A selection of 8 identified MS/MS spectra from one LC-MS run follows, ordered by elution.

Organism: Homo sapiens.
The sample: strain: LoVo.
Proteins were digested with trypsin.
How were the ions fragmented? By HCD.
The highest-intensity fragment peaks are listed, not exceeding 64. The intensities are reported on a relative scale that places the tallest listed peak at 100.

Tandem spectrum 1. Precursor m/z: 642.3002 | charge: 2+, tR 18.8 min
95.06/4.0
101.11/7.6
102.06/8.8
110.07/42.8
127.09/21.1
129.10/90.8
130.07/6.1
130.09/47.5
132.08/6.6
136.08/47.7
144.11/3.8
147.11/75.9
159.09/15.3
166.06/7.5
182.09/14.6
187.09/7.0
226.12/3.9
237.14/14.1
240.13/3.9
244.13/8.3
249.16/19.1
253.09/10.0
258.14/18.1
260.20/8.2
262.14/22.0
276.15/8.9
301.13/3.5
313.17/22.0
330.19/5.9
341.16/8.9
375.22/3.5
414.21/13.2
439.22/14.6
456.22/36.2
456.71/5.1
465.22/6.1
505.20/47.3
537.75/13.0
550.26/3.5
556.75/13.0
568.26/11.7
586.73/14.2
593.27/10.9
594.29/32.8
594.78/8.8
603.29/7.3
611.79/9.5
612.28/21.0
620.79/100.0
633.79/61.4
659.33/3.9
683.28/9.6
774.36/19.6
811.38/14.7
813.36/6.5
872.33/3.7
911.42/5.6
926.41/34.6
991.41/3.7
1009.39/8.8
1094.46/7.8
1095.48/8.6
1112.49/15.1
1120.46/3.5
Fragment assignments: 147.11 is y1 +K, 276.15 is y2 +E, 439.22 is y3 +Y, 568.26 is y4 +E, 683.28 is y5 +D, 811.38 is y6 +K, 926.41 is y7 +D, 1112.49 is y8 +W, 556.75 is y8²⁺, 129.10 is y1-H2O, 130.09 is y1-NH3, 258.14 is y2-H2O, 550.26 is y4-H2O, 341.16 is b2-NH3, 991.41 is b7-NH3, 1120.46 is b8-NH3, 144.11 is a1, 330.19 is a2, 633.79 is parent-NH3²⁺, 101.11 is K immonium, 102.06 is E immonium, 136.08 is Y immonium, 159.09 is W immonium
Peptide call: [Carbamyl]-KWDKDEYEK (prob. 99%)
Explained intensity: 46% | Protein: Zinc finger matrin-type protein 2 (ZMAT2, Q96NC0) | Protein positions: 15-23 | Residues the ladder does not order: none

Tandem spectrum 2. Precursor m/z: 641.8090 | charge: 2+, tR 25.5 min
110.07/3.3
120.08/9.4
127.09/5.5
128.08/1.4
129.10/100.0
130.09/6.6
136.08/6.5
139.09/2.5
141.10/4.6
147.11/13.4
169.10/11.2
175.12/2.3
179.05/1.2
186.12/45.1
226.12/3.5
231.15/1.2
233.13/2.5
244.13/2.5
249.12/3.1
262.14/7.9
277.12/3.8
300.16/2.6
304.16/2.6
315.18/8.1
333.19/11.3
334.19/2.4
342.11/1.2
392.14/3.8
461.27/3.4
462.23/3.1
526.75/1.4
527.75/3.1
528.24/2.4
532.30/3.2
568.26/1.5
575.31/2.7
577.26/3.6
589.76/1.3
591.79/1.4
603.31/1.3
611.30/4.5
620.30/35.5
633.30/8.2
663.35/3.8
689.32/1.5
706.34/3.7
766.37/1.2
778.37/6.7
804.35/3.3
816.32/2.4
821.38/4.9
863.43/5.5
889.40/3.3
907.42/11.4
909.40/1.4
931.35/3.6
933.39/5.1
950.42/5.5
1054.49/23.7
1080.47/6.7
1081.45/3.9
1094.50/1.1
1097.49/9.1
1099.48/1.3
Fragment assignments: 147.11 is y1 +K, 262.14 is y2 +D, 461.27 is y4 +KA, 532.30 is y5 +A, 663.35 is y6 +M, 778.37 is y7 +D, 907.42 is y8 +E, 1054.49 is y9 +F, 527.75 is y9²⁺, 591.79 is y10²⁺ +K, 129.10 is y1-H2O, 130.09 is y1-NH3, 244.13 is y2-H2O, 889.40 is y8-H2O, 633.30 is parent-NH3²⁺, 392.14 is internal FED, 120.08 is F immonium
Peptide call: [Carbamyl]-GKFEDMAKADK (prob. 90%); else GKFEDMAK[Carbamyl]ADK (prob. 10%)
The peaks do not settle the modification site.
Explained intensity: 47% | Residues the ladder does not order: K8-A9

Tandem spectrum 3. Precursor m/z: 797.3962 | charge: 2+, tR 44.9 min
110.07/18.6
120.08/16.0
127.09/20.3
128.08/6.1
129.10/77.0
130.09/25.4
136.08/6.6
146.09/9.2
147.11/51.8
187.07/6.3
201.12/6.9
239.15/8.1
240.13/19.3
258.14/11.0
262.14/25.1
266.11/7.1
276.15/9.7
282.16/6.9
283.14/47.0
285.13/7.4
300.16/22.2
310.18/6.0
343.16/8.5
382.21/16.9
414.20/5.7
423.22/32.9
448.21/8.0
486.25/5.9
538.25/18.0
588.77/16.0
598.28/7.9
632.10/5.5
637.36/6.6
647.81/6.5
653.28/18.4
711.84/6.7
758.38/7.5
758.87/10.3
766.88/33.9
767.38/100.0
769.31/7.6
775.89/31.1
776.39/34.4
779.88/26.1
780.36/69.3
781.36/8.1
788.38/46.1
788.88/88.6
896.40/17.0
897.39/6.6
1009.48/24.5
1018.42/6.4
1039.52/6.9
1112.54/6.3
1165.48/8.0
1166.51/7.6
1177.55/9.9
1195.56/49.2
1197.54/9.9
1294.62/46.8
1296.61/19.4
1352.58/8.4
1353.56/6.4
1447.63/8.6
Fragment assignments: 147.11 is y1 +K, 276.15 is y2 +E, 423.22 is y3 +F, 538.25 is y4 +D, 653.28 is y5 +D, 896.40 is y7 +KD, 1009.48 is y8 +L, 1195.56 is y10 +GE, 598.28 is y10²⁺, 1294.62 is y11 +V, 647.81 is y11²⁺, 300.16 is b2 +[Carbamyl]-QK, 129.10 is y1-H2O, 130.09 is y1-NH3, 258.14 is y2-H2O, 1177.55 is y10-H2O, 282.16 is b2-H2O, 283.14 is b2-NH3, 382.21 is b3-NH3, 1039.52 is b9-NH3, 788.38 is parent-H2O²⁺, 788.88 is parent-NH3²⁺, 187.07 is internal GE, 486.25 is internal ELKD, 120.08 is F immonium
Peptide call: [Carbamyl]-QKVGELKDDDFEK (prob. 99%)
Explained intensity: 52% | Protein: Dual specificity mitogen-activated protein kinase kinase 1 (MAP2K1, Q02750) | Protein positions: 58-70 | Residues the ladder does not order: Q1-K2, G4-E5, K7-D8

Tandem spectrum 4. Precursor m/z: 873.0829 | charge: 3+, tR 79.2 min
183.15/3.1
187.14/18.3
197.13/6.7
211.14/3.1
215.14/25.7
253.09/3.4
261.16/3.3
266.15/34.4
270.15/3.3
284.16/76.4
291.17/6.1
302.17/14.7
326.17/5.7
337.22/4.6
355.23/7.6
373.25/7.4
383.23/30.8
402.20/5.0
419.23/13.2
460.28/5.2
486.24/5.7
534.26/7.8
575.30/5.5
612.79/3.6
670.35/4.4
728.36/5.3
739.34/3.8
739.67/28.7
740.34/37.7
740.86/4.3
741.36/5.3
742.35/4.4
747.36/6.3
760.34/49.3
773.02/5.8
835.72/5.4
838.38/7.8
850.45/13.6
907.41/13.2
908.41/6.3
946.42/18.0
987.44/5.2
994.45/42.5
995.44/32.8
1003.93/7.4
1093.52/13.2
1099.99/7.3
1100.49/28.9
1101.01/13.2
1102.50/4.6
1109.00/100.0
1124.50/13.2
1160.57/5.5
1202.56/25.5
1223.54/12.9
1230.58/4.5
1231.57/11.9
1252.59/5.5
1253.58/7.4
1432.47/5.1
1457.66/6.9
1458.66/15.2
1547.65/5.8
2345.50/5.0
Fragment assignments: 291.17 is y3 +SGK, 419.23 is y4 +Q, 534.26 is y5 +D, 760.34 is y7 +PE, 907.41 is y8 +F, 994.45 is y9 +S, 1093.52 is y10 +V, 1230.58 is y11 +H, 1547.65 is y14 +SDD, 838.38 is y15²⁺ +K, 946.42 is y17²⁺ +SE, 1003.93 is y18²⁺ +D, 1109.00 is y20²⁺ +PL, 1252.59 is y23²⁺ +TSV, 215.14 is b2 +IT, 302.17 is b3 +S, 1099.99 is b20²⁺, 402.20 is y4-NH3, 742.35 is y7-H2O, 995.44 is y18-NH3²⁺, 1100.49 is y20-NH3²⁺, 197.13 is b2-H2O, 284.16 is b3-H2O, 383.23 is b4-H2O, 187.14 is a2, 183.15 is internal PL-CO, 211.14 is internal PL, 253.09 is internal DH, 326.17 is internal PLD
Peptide call: ITSVPLDSEKSDDHVSFPEDQSGK (prob. 99%)
Explained intensity: 62% | Protein: Rho GTPase-activating protein 32 (ARHGAP32, A7KAX9) | Protein positions: 1166-1189 | Residues the ladder does not order: P5-L6, S8-E9, S11-D13, P18-E19, S22-K24

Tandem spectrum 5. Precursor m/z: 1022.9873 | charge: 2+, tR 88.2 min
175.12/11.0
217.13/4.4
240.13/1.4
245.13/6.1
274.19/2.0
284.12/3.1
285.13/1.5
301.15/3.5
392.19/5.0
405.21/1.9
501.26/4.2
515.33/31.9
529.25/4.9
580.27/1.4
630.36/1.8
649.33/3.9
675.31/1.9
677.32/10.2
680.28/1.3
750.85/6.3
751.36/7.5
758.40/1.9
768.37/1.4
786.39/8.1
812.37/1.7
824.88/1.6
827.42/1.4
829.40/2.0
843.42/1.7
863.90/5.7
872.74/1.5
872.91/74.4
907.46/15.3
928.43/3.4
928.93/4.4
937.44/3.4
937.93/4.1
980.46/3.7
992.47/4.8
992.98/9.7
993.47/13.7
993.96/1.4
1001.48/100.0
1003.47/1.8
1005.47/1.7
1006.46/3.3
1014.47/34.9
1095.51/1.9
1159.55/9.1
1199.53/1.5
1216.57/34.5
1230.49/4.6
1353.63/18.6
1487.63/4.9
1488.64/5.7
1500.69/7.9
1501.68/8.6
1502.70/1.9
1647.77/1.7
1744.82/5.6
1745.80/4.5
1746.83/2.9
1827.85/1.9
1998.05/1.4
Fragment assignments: 175.12 is y1 +R, 274.19 is y2 +V, 515.33 is y4 +QL, 630.36 is y5 +D, 907.46 is y7 +NY, 1159.55 is y9 +HD, 580.27 is y9²⁺, 1216.57 is y10 +G, 1353.63 is y11 +H, 677.32 is y11²⁺, 1500.69 is y12 +F, 750.85 is y12²⁺, 1647.77 is y13 +F, 1744.82 is y14 +P, 872.91 is y14²⁺, 937.44 is y15²⁺ +E, 301.15 is b2 +[Carbamyl]-KE, 829.40 is b6, 1199.53 is y10-NH3, 863.90 is y14-H2O²⁺, 928.43 is y15-H2O²⁺, 928.93 is y15-NH3²⁺, 284.12 is b2-NH3, 675.31 is b5-NH3, 812.37 is b6-NH3, 1005.47 is b8-H2O, 1006.46 is b8-NH3, 1014.47 is parent-NH3²⁺, 217.13 is internal PF-CO, 245.13 is internal PF, 285.13 is internal FH, 392.19 is internal PFF, 529.25 is internal PFFH, 751.36 is y12²⁺ M+1
Peptide call: [Carbamyl]-KEPFFHGHDNYDQLVR (prob. 99%)
Explained intensity: 61% | Protein: Casein kinase II subunit alpha (CSNK2A1, P68400) | Protein positions: 229-244 | Residues the ladder does not order: H8-D9, N10-Y11, Q13-L14

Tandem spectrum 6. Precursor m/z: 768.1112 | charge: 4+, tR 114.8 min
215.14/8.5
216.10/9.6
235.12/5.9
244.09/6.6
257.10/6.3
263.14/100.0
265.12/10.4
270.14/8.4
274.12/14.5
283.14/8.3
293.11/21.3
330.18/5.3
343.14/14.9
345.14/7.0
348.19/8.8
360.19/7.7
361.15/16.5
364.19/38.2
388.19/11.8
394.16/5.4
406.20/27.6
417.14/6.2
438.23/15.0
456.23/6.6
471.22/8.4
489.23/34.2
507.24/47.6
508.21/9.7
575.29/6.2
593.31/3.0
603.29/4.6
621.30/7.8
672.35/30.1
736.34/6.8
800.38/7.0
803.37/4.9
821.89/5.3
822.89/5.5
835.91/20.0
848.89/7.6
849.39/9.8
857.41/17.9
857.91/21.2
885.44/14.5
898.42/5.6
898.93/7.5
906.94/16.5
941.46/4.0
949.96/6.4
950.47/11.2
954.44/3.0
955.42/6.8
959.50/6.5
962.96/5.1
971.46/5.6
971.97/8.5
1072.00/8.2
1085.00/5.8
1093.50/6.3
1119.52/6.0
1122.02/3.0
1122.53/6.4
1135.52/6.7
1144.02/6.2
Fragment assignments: 438.23 is y3 +YQK, 575.29 is y4 +H, 672.35 is y5 +P, 959.50 is y8 +SSL, 1119.52 is y9 +C[Carbamidomethyl], 736.34 is y12²⁺ +NTH, 821.89 is y13²⁺ +K[Carbamyl], 857.41 is y14²⁺ +A, 906.94 is y15²⁺ +V, 971.46 is y16²⁺ +E, 274.12 is b2 +LC[Carbamidomethyl], 361.15 is b3 +S, 621.30 is b5 +LF, 848.89 is y14-NH3²⁺, 962.96 is y16-NH3²⁺, 343.14 is b3-H2O, 456.23 is b4-H2O, 603.29 is b5-H2O, 898.42 is b15-H2O²⁺, 593.31 is a5, 330.18 is internal SLF-H2O, 345.14 is internal TNE, 348.19 is internal SLF, 849.39 is y14-NH3²⁺ M+1, 857.91 is y14²⁺ M+1, 971.97 is y16²⁺ M+1
Peptide call: LC[Carbamidomethyl]SLFYTNEEVAK[Carbamyl]NTHC[Carbamidomethyl]SSLPHYQK (prob. 99%)
Explained intensity: 34% | Protein: Matrin-3 (MATR3, P43243) | Protein positions: 805-829 | Residues the ladder does not order: L1-C2, L4-F5, Y6-E9, N14-H16, S18-L20, Y23-K25

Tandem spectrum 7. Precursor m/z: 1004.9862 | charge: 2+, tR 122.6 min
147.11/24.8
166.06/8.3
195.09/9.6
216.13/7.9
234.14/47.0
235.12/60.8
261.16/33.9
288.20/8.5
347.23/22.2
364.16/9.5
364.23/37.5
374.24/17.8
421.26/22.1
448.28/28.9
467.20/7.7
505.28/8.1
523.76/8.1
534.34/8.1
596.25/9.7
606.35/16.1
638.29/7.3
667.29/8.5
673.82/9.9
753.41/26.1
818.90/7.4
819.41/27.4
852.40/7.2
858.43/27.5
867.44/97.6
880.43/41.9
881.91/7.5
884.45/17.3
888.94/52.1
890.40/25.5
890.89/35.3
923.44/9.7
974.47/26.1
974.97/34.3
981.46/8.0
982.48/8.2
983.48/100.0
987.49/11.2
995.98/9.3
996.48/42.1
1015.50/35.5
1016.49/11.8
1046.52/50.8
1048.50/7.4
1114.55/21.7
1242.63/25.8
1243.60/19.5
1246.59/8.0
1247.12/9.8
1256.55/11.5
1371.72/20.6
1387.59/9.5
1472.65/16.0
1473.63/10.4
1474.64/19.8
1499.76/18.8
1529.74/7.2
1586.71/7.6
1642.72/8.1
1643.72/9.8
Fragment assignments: 147.11 is y1 +K, 234.14 is y2 +S, 347.23 is y3 +L, 448.28 is y4 +T, 606.35 is y6 +SA, 753.41 is y7 +F, 884.45 is y8 +M, 1015.50 is y9 +M, 1114.55 is y10 +V, 1242.63 is y11 +Q, 1499.76 is y13 +EK, 818.90 is y14²⁺ +H, 867.44 is y15²⁺ +P, 1256.55 is b10, 216.13 is y2-H2O, 858.43 is y15-H2O²⁺, 1472.65 is b12-H2O, 1473.63 is b12-NH3, 995.98 is parent-H2O²⁺, 996.48 is parent-NH3²⁺, 364.16 is internal PHE
Peptide call: [Carbamyl]-MTPHEKQVMMFSATLSK (prob. 99%)
Explained intensity: 38% | Protein: Spliceosome RNA helicase DDX39B (DDX39B, Q13838) | Protein positions: 217-233 | Residues the ladder does not order: M1-T2, E5-K6, S12-A13

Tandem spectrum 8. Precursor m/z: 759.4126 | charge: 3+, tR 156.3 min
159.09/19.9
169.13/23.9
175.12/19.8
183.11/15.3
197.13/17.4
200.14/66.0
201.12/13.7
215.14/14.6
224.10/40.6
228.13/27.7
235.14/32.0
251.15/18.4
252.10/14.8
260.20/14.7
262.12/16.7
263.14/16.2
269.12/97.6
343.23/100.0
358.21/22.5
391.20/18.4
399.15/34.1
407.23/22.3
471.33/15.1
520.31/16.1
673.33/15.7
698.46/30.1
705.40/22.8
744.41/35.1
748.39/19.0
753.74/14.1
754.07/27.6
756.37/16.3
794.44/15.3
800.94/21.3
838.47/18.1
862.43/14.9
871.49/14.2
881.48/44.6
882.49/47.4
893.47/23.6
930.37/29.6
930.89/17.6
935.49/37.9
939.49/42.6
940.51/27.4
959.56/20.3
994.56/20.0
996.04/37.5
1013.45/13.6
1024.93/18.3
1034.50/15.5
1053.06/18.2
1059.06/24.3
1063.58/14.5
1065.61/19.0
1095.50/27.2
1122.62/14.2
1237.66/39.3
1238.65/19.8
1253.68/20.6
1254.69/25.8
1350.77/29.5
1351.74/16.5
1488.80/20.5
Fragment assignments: 343.23 is y3 +PVK, 471.33 is y4 +K, 698.46 is y6 +NL, 959.56 is y8 +NF, 1122.62 is y9 +Y, 1237.66 is y10 +D, 1350.77 is y11 +L, 744.41 is y12²⁺ +H, 800.94 is y13²⁺ +L, 882.49 is y14²⁺ +Y, 939.49 is y15²⁺ +N, 996.04 is y16²⁺ +L, 1053.06 is y17²⁺ +N, 269.12 is b2-NH3, 753.74 is parent-NH3³⁺, 391.20 is internal LNY, 754.07 is parent-NH3³⁺ M+1
Peptide call: [Carbamyl]-KNLNYLHLDYNFNLKPVK (prob. 98%)
Explained intensity: 37% | Protein: Pre-mRNA-processing-splicing factor 8 (PRPF8, Q6P2Q9) | Protein positions: 511-528 | Residues the ladder does not order: N11-F12, N13-L14, P16-K18